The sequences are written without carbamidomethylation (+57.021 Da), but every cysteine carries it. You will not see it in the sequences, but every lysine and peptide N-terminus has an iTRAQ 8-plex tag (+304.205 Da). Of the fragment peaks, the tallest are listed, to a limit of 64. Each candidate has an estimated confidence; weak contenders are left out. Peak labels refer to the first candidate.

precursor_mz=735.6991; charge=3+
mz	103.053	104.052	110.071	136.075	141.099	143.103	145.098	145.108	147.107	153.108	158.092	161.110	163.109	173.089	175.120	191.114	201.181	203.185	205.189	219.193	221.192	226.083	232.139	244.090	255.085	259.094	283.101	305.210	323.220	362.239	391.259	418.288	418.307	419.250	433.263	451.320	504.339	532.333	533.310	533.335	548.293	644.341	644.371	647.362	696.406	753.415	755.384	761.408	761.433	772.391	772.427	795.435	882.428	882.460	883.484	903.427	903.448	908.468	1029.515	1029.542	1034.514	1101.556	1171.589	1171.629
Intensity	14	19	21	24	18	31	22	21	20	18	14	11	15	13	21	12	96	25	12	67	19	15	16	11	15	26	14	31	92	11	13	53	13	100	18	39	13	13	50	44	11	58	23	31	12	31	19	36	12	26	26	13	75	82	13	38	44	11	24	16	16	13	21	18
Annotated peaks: 175.120 is y1 | 232.139 is y2 | 644.341 is y7 | 772.391 is y8 | 903.448 is y9 | 753.415 is b4 | 882.460 is b5 | 1029.515 is b6 | 1171.589 is b8 | 158.092 is y1-NH3 | 755.384 is y8-NH3 | 104.052 is immonium M | 136.075 is immonium Y | 305.210 is intact tag
Best match: IDYGEFAAMMQGNAGIGR
How sure: confident, 99%
Molecular formula: C88[13C]7H149N26[15N]O29S2
Error: +4.2 ppm
Intensity explained: 24%
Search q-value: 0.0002
Protein's organism: Arachis hypogaea

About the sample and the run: The biological source of the sample is Arachis hypogaea. The sample: run type: fraction series; material: shell; extract: high-pH reversed-phase peptide fraction; itraq channels: mixed treatment conditions. For digestion, trypsin was used. MS/MS acquired on TripleTOF 5600.